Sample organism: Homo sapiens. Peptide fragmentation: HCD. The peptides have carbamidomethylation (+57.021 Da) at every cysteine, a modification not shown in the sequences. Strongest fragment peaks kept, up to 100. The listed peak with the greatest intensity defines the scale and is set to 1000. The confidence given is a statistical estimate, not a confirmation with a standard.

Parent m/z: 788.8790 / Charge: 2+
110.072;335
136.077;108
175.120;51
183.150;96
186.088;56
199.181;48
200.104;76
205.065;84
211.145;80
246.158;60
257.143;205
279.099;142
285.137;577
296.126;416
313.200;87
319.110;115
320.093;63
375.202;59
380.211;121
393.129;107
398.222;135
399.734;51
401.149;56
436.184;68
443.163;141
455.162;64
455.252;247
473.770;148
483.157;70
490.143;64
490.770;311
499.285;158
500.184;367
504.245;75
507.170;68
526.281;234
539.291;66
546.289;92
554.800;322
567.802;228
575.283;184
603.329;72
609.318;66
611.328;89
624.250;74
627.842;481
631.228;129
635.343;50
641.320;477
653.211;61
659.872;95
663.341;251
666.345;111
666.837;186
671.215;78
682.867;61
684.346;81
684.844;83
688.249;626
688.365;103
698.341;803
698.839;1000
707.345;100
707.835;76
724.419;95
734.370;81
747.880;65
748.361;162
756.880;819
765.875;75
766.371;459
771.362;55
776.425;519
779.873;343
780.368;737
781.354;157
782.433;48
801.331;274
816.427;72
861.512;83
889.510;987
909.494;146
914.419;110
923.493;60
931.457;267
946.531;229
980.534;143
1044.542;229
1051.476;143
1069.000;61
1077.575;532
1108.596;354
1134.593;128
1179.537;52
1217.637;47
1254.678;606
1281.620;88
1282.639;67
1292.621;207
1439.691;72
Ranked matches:
#1 HFLQHLLGMGM(ox)NY (high)
Elemental formula: C71H105N19O18S2 | Theoretical neutral mass: 1575.7326 Da | Bonds covered: 12 of 12 | Source protein: SHC-transforming protein 4 (SHC4, Q6S5L8) | Stretches of unproven order: none
Peak identities:
296.13	y2
443.16	y3
500.18	y4
631.23	y5
688.25	y6
801.33	y7
914.42	y8
1051.48	y9
1179.54	y10
1292.62	y11
1439.69	y12
285.14	b2
398.22	b3
526.28	b4
663.34	b5
776.43	b6
889.51	b7
946.53	b8
473.77	b8++
1077.58	b9
539.29	b9++
1134.59	b10
567.80	b10++
641.32	b11++
698.34	b12++
279.10	y2-NH3
436.18	y4-CH4SO
483.16	y4-NH3
624.25	y6-CH4SO
671.22	y6-NH3
380.21	b3-H2O
1217.64	b11-CH4SO
257.14	a2
635.34	a5
861.51	a7
756.88	p-CH4SO++
779.87	p-H2O++
780.37	p-NH3++
205.07	internal-GM(ox)
319.11	internal-GM(ox)N
393.13	internal-GMGM(ox)
110.07	Imm-H
136.08	Imm-Y
698.84	b12++ M+1